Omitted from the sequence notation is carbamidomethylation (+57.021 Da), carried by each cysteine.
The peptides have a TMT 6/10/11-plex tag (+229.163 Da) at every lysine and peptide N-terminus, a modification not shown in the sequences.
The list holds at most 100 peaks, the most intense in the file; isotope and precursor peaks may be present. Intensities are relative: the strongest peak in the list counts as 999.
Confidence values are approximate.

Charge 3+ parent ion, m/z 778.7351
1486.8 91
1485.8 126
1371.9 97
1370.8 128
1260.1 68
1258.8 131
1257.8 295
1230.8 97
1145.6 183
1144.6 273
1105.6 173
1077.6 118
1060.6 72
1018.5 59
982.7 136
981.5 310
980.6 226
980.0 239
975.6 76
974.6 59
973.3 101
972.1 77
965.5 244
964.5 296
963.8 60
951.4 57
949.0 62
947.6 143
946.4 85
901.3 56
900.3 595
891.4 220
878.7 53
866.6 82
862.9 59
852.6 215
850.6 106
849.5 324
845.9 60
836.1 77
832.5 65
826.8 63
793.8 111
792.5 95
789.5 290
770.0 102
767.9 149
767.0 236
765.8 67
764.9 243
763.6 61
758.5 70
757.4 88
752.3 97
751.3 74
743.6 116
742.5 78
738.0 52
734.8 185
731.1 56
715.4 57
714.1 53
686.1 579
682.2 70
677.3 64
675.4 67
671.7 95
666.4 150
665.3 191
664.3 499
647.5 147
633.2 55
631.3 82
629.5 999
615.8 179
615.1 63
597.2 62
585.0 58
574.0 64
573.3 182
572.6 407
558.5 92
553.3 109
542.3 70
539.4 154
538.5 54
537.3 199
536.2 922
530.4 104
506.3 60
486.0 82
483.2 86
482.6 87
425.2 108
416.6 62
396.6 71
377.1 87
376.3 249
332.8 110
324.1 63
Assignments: 376.3 y1 +K, 536.2 y2 +C, 664.3 y3 +Q, 332.8 y3 2+, 792.5 y4 +Q, 849.5 y5 +G, 964.5 y6 +D, 1077.6 y7 +L, 539.4 y7 2+, 506.3 b2 +LY, 866.6 b5 +CLS, 981.5 b6 +D, 1144.6 b7 +Y, 572.6 b7 2+, 629.5 b8 2+ +L, 1370.8 b9 +L, 686.1 b9 2+, 1485.8 b10 +D, 743.6 b10 2+, 836.1 b12 2+ +GQ, 900.3 b13 2+ +Q, 980.0 b14 2+ +C, 946.4 y6-H2O, 1060.6 y7-NH3, 377.1 y1 iso1, 537.3 y2 iso1, 665.3 y3 iso1, 850.6 y5 iso1, 1145.6 b7 iso1, 1371.9 b9 iso1, 1486.8 b10 iso1
Best match: LYCLSDYLLDGQQCK [0.99]
PTMs: only the fixed ones
Calculated mass: 2333.1801 Da
Cleavages seen: 11 of 14
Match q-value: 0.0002
Protein's organism: Paratrimastix pyriformis
Observed mass: 2333.183 Da
Stretches of unproven order: L1-Y2, C3-S5

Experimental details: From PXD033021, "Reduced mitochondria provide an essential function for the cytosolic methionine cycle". The biological material was derived from Paratrimastix pyriformis. The sample: material: cells; tmt channels: differential centrifugation subcellular fractions (LOPIT). The enzyme used for digestion was trypsin. Tandem mass spectra were obtained on Orbitrap Fusion by means of CID fragmentation. Low-resolution MS/MS; allow 0.5 m/z on fragment masses.